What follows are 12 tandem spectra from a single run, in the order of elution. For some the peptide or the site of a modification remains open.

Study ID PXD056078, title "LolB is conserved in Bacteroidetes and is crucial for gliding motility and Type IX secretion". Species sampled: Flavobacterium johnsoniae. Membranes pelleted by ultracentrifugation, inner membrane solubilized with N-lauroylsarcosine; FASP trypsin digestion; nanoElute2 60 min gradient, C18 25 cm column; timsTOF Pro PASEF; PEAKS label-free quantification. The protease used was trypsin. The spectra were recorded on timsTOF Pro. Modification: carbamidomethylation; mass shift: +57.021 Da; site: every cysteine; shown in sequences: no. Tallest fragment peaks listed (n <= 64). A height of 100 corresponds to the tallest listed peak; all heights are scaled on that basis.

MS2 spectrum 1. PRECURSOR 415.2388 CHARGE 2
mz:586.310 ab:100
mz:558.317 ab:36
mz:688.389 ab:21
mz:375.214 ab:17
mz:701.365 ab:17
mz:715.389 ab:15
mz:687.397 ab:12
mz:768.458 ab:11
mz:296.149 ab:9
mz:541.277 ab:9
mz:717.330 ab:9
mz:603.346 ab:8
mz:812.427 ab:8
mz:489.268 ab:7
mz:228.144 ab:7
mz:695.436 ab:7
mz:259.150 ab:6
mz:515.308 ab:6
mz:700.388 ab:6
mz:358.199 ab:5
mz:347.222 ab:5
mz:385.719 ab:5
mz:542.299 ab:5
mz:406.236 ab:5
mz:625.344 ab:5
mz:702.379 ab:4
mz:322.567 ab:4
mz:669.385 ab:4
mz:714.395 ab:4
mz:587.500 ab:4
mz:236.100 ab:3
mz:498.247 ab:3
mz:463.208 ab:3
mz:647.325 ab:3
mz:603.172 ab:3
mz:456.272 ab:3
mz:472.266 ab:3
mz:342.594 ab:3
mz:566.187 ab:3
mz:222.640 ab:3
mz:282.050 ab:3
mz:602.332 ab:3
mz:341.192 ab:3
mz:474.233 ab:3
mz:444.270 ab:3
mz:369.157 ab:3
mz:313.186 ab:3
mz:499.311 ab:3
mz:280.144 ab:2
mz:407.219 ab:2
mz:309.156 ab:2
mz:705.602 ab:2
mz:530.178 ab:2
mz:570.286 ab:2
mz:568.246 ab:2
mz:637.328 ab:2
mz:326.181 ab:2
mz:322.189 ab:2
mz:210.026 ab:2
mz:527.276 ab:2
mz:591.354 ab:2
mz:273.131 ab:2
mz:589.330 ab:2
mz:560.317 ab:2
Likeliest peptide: ARFPNPK (likely)
Observed mass: 828.463 Da
Ions assigned: b2 (228.144) | int PNP (309.156) | a3 (347.222) | b3 (375.214) | precursor-H2O^2 (406.236) | a4 (444.270) | b4 (472.266) | a5 (558.317) | b5 (586.310) | y5 (602.332)

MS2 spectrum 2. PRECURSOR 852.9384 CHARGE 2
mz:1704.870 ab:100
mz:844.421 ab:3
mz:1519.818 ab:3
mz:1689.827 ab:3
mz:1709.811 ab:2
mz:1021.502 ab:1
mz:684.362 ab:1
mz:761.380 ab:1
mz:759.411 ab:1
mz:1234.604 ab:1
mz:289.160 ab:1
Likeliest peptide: GKDGINVFDVQKDNR (very likely)
Observed mass: 1703.862 Da
Ions assigned: y2 (289.160) | b7 (684.362) | y6 (759.411) | precursor-NH3^2 (844.421) | y8 (1021.502) | y10 (1234.604)

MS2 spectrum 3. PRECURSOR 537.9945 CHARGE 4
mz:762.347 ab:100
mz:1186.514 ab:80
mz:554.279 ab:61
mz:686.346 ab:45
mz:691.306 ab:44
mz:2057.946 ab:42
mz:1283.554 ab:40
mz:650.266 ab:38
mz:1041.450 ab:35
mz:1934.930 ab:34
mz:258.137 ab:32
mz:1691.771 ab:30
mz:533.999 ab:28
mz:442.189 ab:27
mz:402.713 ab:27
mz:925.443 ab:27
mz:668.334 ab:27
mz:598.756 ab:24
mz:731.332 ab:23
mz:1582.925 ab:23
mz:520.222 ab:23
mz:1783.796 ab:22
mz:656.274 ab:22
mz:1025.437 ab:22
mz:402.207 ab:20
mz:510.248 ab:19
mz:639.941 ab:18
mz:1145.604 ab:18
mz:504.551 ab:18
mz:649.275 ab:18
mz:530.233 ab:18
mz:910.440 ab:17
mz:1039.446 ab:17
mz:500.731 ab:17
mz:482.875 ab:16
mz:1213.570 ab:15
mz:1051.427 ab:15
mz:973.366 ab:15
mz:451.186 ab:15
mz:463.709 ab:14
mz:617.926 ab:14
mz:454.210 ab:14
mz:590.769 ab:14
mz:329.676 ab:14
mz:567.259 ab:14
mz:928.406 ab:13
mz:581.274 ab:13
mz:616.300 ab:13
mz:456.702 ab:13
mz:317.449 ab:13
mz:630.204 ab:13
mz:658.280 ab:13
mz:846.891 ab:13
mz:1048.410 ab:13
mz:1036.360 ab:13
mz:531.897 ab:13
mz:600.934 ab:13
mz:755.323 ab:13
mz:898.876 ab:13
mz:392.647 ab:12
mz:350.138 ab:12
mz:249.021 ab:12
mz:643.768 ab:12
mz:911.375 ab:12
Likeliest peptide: GGTDKLNYNFNYAHYDEK (very likely)
Observed mass: 2147.949 Da
Ions assigned: b5-NH3 (442.189) | y8^2 (520.222) | b7-H2O (668.334) | b7 (686.346) | y5 (691.306) | y6 (762.347) | b16-H2O^2 (928.406) | y8 (1039.446) | y9 (1186.514)

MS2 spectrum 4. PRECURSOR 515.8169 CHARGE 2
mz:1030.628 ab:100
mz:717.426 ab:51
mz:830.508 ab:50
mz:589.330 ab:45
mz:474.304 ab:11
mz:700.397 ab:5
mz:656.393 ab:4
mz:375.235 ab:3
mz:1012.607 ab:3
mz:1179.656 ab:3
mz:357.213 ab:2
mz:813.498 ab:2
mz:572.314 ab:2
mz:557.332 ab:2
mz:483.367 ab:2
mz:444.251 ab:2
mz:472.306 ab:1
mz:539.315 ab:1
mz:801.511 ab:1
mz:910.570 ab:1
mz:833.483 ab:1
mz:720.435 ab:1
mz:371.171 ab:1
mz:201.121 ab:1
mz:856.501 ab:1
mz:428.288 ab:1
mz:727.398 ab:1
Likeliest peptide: SLLKDVSLR (near certain)
Observed mass: 1029.619 Da
Ions assigned: b2 (201.121) | int LKD (357.213) | y3 (375.235) | y8^2 (472.306) | y4 (474.304) | b5-H2O (539.315) | b5 (557.332) | y5-NH3 (572.314) | y5 (589.330) | b6 (656.393) | y6-NH3 (700.397) | y6 (717.426) | y7-NH3 (813.498) | y7 (830.508) | b8 (856.501) | precursor (1030.628)

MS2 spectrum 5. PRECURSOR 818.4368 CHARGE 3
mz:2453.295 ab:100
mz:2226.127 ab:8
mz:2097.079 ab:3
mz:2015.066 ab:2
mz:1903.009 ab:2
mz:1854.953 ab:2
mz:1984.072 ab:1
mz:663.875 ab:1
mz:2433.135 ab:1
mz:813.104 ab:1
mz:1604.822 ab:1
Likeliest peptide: VKEIETQKEQLNYDLAIYQK (very likely)
Observed mass: 2452.289 Da
Ions assigned: b11^2 (663.875) | y15 (1854.953) | b16 (1903.009) | y17 (2097.079) | y18 (2226.127) | precursor (2453.295)

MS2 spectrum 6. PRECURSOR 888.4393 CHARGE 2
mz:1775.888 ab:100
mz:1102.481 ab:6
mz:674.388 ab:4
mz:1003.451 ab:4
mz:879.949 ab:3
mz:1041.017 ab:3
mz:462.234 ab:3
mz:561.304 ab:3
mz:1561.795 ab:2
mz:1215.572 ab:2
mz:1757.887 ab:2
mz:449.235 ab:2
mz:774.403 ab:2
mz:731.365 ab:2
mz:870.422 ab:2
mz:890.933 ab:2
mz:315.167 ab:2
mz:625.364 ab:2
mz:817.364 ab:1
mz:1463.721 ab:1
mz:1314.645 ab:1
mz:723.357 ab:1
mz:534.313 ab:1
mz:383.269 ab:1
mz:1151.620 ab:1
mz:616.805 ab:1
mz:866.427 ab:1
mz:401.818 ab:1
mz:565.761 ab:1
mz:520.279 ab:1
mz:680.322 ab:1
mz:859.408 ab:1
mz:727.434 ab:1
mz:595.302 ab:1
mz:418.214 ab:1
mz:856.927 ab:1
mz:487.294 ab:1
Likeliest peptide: NTVFVIVADHCASSAGK (very likely)
Observed mass: 1774.864 Da
Ions assigned: b3 (315.167) | y5 (449.235) | b4 (462.234) | y6 (520.279) | b5 (561.304) | b6 (674.388) | y14^2 (731.365) | y8 (817.364) | y11 (1102.481) | y12 (1215.572) | y13 (1314.645) | precursor (1775.888)

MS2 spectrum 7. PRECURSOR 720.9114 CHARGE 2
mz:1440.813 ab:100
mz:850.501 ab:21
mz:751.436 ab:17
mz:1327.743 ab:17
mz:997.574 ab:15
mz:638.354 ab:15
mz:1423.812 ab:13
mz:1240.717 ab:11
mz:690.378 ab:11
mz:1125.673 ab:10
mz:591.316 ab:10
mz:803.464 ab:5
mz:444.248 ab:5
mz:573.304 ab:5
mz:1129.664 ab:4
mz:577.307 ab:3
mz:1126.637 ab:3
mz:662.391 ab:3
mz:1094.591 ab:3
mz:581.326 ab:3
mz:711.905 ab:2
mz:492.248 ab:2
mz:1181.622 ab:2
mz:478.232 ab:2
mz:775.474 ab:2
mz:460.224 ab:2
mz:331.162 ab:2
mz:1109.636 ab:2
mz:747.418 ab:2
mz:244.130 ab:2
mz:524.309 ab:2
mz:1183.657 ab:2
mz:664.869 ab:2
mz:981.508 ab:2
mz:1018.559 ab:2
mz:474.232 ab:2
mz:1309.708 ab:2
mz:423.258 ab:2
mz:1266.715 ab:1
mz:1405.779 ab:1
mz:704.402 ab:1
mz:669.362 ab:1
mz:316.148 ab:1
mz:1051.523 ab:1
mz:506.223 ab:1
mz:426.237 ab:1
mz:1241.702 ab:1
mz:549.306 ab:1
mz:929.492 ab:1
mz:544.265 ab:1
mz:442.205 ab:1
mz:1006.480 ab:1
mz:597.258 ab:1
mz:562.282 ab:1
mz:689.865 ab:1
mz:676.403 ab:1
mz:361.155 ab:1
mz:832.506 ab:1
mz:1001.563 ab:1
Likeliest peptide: ISDKFVIGGTYLK (near certain)
Observed mass: 1439.808 Da
Ions assigned: int DK (244.130) | b3 (316.148) | int SDK (331.162) | y3 (423.258) | b4-H2O (426.237) | b4 (444.248) | int SDKF (478.232) | y4 (524.309) | b5-H2O (573.304) | y5 (581.326) | b5 (591.316) | y6 (638.354) | a6 (662.391) | b6 (690.378) | precursor-H2O^2 (711.905) | y7 (751.436) | a7 (775.474) | b7 (803.464) | y8-H2O (832.506) | y8 (850.501) | y9 (997.574) | b10 (1018.559) | y10 (1125.673) | b11 (1181.622) | y11 (1240.717) | y12-H2O (1309.708) | y12 (1327.743) | precursor (1440.813)

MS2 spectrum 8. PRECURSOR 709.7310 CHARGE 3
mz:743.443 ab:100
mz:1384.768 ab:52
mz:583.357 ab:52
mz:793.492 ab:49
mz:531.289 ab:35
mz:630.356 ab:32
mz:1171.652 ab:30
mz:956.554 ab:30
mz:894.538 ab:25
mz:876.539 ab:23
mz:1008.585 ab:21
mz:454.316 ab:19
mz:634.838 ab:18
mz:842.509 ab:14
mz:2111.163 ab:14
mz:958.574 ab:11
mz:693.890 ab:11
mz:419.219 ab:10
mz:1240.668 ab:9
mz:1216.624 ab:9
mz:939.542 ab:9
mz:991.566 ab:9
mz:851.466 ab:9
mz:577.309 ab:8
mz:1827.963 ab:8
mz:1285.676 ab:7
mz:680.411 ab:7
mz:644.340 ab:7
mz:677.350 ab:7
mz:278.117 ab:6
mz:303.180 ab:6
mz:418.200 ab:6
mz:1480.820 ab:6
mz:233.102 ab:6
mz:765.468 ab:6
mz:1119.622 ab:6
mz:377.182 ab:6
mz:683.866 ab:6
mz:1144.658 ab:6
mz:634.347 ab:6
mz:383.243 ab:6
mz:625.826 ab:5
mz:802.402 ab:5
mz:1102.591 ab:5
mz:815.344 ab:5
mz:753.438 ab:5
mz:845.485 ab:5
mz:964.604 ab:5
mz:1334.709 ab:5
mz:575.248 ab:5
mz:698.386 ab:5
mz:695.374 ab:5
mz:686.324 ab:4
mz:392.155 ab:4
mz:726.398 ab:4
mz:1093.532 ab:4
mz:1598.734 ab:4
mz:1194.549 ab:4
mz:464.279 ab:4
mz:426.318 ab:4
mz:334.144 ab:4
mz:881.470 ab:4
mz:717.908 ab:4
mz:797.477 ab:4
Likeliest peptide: RVVVEPLTNYNVLVLDQR (near certain)
Observed mass: 2126.171 Da
Ions assigned: y2 (303.180) | int YNV (377.182) | int NYN (392.155) | y3 (418.200) | a4 (426.318) | b4 (454.316) | y4 (531.289) | b5 (583.357) | y5 (630.356) | b11-H2O^2 (634.347) | b11-NH3^2 (634.838) | b6 (680.411) | b12-H2O^2 (683.866) | y6 (743.443) | b7 (793.492) | y7 (842.509) | b8-H2O (876.539) | b8 (894.538) | y8-NH3 (939.542) | y8 (956.554) | b9-NH3 (991.566) | b9 (1008.585) | y9-NH3 (1102.591) | y9 (1119.622) | b10 (1171.652) | y10-NH3 (1216.624) | b11 (1285.676) | y11 (1334.709) | b12 (1384.768) | b13-NH3 (1480.820)

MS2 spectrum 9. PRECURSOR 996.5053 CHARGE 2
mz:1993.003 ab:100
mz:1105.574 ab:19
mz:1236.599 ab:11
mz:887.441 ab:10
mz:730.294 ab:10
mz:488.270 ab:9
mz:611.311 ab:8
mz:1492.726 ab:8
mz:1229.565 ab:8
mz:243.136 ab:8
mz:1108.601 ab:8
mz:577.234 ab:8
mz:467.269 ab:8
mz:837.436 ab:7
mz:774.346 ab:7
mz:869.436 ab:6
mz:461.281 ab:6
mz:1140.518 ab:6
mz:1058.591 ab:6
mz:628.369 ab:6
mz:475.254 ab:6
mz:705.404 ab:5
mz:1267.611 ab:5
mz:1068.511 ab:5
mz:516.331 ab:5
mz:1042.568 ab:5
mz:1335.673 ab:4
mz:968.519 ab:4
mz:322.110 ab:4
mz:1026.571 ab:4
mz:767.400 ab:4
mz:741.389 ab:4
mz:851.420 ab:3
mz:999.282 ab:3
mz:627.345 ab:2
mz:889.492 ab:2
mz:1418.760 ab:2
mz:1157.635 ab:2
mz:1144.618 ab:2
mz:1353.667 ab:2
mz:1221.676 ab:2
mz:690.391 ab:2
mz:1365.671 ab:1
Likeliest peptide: IEESDSILSESIDLNSLK (very likely)
Observed mass: 1990.996 Da
Ions assigned: b2 (243.136) | y4 (461.281) | y14^2 (767.400) | b7 (774.346) | b8-H2O (869.436) | b8 (887.441) | y8 (889.492) | y10 (1105.574) | y13 (1418.760)

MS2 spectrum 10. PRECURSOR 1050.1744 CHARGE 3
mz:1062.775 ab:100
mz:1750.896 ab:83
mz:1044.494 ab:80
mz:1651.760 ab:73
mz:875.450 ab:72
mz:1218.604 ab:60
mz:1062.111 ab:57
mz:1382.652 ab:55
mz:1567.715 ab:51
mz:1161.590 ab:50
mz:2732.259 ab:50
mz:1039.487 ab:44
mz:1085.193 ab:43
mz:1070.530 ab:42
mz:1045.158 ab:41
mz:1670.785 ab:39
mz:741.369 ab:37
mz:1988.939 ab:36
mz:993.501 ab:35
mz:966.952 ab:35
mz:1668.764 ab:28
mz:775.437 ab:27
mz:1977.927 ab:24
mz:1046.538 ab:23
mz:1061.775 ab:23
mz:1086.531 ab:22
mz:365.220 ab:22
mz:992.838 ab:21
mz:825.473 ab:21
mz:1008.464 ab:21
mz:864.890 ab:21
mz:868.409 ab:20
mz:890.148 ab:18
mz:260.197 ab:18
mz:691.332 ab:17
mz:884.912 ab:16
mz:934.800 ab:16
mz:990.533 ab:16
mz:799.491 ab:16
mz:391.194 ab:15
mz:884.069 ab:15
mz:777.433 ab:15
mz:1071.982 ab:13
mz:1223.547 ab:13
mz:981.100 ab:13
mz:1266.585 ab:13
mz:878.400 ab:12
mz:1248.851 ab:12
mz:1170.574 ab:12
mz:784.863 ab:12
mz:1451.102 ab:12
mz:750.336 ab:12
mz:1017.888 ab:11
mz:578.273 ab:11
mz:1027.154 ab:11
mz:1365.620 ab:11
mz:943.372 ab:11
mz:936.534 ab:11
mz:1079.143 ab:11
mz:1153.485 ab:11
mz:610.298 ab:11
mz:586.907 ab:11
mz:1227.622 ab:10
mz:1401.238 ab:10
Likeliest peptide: FGSVGSYNMDLDPALTVYGGNNTASNSGVLK (very likely)
Observed mass: 3147.501 Da
Ions assigned: y2 (260.197) | b4 (391.194) | y14^2 (691.332) | y8 (775.437) | y10 (990.533) | precursor-NH3^3 (1044.494) | b11-H2O (1153.485) | y12 (1161.590) | y13 (1218.604) | b15 (1567.715) | b16-NH3 (1651.760) | b16 (1668.764)

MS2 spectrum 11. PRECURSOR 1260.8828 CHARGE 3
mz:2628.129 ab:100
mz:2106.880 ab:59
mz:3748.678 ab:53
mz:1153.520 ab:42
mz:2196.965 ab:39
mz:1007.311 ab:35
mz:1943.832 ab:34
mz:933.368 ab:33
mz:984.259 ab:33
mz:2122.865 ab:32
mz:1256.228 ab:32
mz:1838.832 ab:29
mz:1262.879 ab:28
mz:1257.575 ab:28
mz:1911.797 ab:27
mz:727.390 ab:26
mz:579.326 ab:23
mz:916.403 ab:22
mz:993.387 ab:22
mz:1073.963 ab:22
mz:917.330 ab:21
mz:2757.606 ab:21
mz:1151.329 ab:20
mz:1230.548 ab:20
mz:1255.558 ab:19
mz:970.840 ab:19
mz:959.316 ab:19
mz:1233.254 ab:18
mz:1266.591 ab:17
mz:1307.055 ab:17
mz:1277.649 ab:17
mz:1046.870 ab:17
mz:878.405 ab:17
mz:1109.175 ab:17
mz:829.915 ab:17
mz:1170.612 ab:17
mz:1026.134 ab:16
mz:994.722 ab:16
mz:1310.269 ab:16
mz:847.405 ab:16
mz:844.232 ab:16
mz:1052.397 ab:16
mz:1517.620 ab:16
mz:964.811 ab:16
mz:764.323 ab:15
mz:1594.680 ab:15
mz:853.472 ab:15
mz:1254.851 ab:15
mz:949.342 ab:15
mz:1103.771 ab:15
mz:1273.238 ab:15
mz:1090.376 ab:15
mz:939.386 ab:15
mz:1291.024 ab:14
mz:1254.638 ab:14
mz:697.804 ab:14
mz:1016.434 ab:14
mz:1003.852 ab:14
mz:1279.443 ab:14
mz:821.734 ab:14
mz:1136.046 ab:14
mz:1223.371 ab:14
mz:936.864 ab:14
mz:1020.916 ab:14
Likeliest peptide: VMTINSTYDQPFNYYGGSGTDDTSYGGYFGYALR (toss-up)
Observed mass: 3779.627 Da
Ions assigned: y5 (579.326) | b10 (1153.520) | y27^2 (1517.620) | y19 (1943.832) | y20 (2106.880) | b20 (2196.965) | y24 (2628.129)

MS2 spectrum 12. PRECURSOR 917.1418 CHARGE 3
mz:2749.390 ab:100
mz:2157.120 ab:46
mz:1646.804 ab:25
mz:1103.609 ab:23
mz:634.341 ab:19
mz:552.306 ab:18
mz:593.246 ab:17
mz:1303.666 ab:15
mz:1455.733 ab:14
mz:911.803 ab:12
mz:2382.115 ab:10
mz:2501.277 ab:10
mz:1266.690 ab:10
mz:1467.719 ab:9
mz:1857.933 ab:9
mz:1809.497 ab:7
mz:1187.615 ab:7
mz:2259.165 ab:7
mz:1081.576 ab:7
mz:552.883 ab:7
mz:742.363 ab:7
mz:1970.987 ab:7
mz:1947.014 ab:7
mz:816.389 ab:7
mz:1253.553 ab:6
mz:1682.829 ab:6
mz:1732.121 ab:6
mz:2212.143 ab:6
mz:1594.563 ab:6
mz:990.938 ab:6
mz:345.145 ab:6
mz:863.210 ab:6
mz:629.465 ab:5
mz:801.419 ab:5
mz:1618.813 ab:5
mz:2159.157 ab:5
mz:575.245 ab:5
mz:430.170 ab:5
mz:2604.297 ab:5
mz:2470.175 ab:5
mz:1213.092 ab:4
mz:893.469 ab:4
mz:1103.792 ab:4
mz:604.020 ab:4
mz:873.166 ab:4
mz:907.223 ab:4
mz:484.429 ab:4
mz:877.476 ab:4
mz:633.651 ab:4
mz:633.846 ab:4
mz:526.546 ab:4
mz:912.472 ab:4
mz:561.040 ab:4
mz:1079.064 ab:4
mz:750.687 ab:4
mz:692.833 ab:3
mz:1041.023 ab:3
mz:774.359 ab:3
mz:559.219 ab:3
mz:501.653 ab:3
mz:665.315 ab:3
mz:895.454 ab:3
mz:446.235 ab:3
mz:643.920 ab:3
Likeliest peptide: FTENTPIAMHELVYPILQGFDSVK (very likely)
Observed mass: 2748.404 Da
Ions assigned: y10^2 (552.306) | b5-H2O (575.245) | b5 (593.246) | y11^2 (633.846) | b12^2 (692.833) | b13^2 (742.363) | y8 (893.469) | b18-NH3^2 (1041.023) | y19^2 (1079.064) | y10 (1103.609) | b11-H2O (1253.553) | y11 (1266.690) | b14 (1646.804) | y16-H2O (1857.933) | y17 (1947.014) | y19 (2157.120) | y22 (2501.277) | precursor (2749.390)